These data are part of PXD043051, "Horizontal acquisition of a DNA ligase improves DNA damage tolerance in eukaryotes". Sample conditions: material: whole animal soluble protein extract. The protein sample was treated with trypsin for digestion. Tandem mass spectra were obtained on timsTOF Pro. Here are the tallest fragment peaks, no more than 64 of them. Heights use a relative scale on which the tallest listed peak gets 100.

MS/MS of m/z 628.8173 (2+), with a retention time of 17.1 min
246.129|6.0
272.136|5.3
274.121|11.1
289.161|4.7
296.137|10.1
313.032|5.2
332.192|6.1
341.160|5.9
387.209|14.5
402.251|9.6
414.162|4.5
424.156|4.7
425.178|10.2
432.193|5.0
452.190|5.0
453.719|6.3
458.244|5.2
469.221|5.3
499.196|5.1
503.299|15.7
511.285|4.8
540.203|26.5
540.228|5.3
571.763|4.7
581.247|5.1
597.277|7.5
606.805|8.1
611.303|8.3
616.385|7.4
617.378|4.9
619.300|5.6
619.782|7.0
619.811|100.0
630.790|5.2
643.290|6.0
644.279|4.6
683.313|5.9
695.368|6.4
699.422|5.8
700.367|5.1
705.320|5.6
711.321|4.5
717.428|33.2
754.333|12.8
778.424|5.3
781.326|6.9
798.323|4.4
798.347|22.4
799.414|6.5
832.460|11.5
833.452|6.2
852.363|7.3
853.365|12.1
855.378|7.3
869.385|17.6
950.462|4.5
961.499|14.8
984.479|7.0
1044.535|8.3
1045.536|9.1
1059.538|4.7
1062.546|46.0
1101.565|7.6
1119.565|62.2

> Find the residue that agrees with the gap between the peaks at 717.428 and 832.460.
A residue mass of 115.027, that of aspartate (D), matches the observed gap of 115.032.

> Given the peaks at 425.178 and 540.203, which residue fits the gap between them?
The gap is 115.025, which matches aspartate (D), residue mass 115.027.

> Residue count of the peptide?
A total of 11 residues.

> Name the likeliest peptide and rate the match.
HGTEDTITINR (almost certain, 99%)

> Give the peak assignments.
272.136 (y2-17), 289.161 (y2), 296.137 (b3), 402.251 (y3), 425.178 (b4), 503.299 (y4), 540.203 (b5), 616.385 (y5), 619.811 (precursor-18^2+), 699.422 (y6-18), 717.428 (y6), 754.333 (b7), 832.460 (y7), 855.378 (b8), 950.462 (b9-18), 961.499 (y8), 1044.535 (y9-18), 1045.536 (y9-17), 1062.546 (y9), 1101.565 (y10-18), 1119.565 (y10)